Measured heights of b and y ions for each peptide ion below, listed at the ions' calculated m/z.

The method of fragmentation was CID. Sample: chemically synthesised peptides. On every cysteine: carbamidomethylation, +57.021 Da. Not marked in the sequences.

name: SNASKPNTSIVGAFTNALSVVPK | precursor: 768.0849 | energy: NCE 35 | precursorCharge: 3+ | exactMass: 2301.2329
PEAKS
244.166 : 13 <y2> / 343.234 : 29 <y3> / 360.151 : 1 <b4> / 442.302 : 4 <y4> / 488.246 : 9 <b5>
529.334 : 27 <y5> / 550.291 : 2 <b11^2> / 573.830 : 2 <y11^2> / 578.801 : 2 <b12^2> / 614.320 : 4 <b13^2>
642.419 : 6 <y6> / 651.874 : 1 <y13^2> / 687.854 : 2 <b14^2> / 713.456 : 2 <y7> / 738.378 : 6 <b15^2>
795.400 : 2 <b16^2> / 827.499 : 7 <y8> / 830.918 : 7 <b17^2> / 887.422 : 31 <b9> / 908.004 : 2 <y18^2>
928.546 : 7 <y9> / 930.976 : 7 <b19^2> / 972.052 : 34 <y19^2> / 980.510 : 79 <b20^2> / 1000.506 : 4 <b10>
1015.568 : 2 <y20^2> / 1030.045 : 100 <b21^2> / 1075.615 : 5 <y10> / 1078.571 : 2 <b22^2> / 1099.574 : 3 <b11>
1146.652 : 2 <y11> / 1203.673 : 3 <y12> / 1227.633 : 1 <b13>

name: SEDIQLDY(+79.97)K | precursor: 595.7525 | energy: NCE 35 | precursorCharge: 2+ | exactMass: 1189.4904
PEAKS
217.082 : 23 <b2> / 332.109 : 51 <b3> / 373.660 : 2 <y5^2> / 390.142 : 48 <y2> / 430.202 : 4 <y6^2>
445.193 : 34 <b4> / 487.715 : 8 <y7^2> / 505.169 : 50 <y3> / 552.236 : 6 <y8^2> / 573.251 : 27 <b5>
618.253 : 67 <y4> / 686.336 : 26 <b6> / 746.312 : 46 <y5> / 801.362 : 34 <b7> / 859.396 : 35 <y6>
974.423 : 100 <y7> / 1044.392 : 6 <b8>

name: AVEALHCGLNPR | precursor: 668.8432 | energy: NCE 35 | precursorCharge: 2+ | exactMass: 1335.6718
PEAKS
272.172 : 16 <y2> / 300.155 : 6 <b3> / 311.171 : 1 <b6^2> / 358.679 : 14 <y6^2> / 371.193 : 14 <b4>
386.215 : 11 <y3> / 391.187 : 1 <b7^2> / 427.208 : 20 <y7^2> / 476.239 : 1 <b9^2> / 483.751 : 7 <y8^2>
484.277 : 10 <b5> / 499.299 : 4 <y4> / 519.269 : 20 <y9^2> / 556.320 : 32 <y5> / 583.790 : 34 <y10^2>
621.336 : 27 <b6> / 633.325 : 9 <y11^2> / 716.351 : 61 <y6> / 781.366 : 12 <b7> / 838.388 : 3 <b8>
853.410 : 100 <y7> / 951.472 : 14 <b9> / 966.494 : 18 <y8> / 1037.531 : 11 <y9> / 1065.515 : 22 <b10>
1166.573 : 7 <y10>

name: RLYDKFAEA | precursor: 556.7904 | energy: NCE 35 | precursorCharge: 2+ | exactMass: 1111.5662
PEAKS
219.098 : 11 <y2> / 270.192 : 6 <b2> / 290.135 : 4 <y3> / 412.227 : 8 <b6^2> / 433.256 : 43 <b3>
437.203 : 5 <y4> / 447.745 : 32 <b7^2> / 512.267 : 72 <b8^2> / 548.283 : 100 <b4> / 565.298 : 29 <y5>
676.378 : 33 <b5> / 680.325 : 2 <y6> / 823.446 : 30 <b6> / 843.388 : 2 <y7> / 894.483 : 39 <b7>
956.472 : 2 <y8>

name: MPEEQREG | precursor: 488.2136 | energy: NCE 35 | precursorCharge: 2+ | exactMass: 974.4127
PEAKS
229.101 : 3 <b2> / 358.143 : 7 <b3> / 361.183 : 6 <y3> / 422.693 : 100 <y7^2> / 450.698 : 8 <b7^2>
615.244 : 1 <b5> / 618.284 : 11 <y5> / 747.327 : 18 <y6> / 844.380 : 27 <y7>

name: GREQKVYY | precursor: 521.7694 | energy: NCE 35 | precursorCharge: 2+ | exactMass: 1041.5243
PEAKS
182.081 : 8 <y1> / 214.130 : 2 <b2> / 236.119 : 1 <b4^2> / 300.167 : 3 <b5^2> / 343.172 : 7 <b3>
345.145 : 67 <y2> / 349.701 : 19 <b6^2> / 431.233 : 100 <b7^2> / 444.213 : 3 <y3> / 471.231 : 13 <b4>
493.259 : 3 <y7^2> / 572.308 : 3 <y4> / 599.326 : 47 <b5> / 698.394 : 94 <b6> / 700.366 : 4 <y5>
829.409 : 1 <y6> / 861.458 : 7 <b7>

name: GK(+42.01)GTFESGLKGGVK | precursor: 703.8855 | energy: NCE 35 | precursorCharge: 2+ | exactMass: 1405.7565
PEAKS
228.134 : 12 <b2> / 246.181 : 3 <y2> / 285.156 : 10 <b3> / 303.203 : 4 <y3> / 329.716 : 4 <y7^2>
360.224 : 38 <y4> / 373.232 : 3 <y8^2> / 375.177 : 2 <b7^2> / 386.203 : 8 <b4> / 403.688 : 2 <b8^2>
460.230 : 3 <b9^2> / 488.319 : 22 <y5> / 511.287 : 7 <y10^2> / 524.277 : 3 <b10^2> / 533.272 : 9 <b5>
552.788 : 8 <b11^2> / 561.811 : 9 <y11^2> / 581.299 : 28 <b12^2> / 590.322 : 99 <y12^2> / 601.403 : 8 <y6>
630.833 : 11 <b13^2> / 658.425 : 40 <y7> / 662.314 : 11 <b6> / 675.375 : 20 <y13^2> / 745.457 : 79 <y8>
749.346 : 3 <b7> / 806.368 : 2 <b8> / 874.499 : 62 <y9> / 919.452 : 10 <b9> / 1021.568 : 72 <y10>
1047.547 : 17 <b10> / 1104.568 : 8 <b11> / 1122.615 : 19 <y11> / 1161.590 : 21 <b12> / 1179.637 : 100 <y12>
1260.658 : 35 <b13>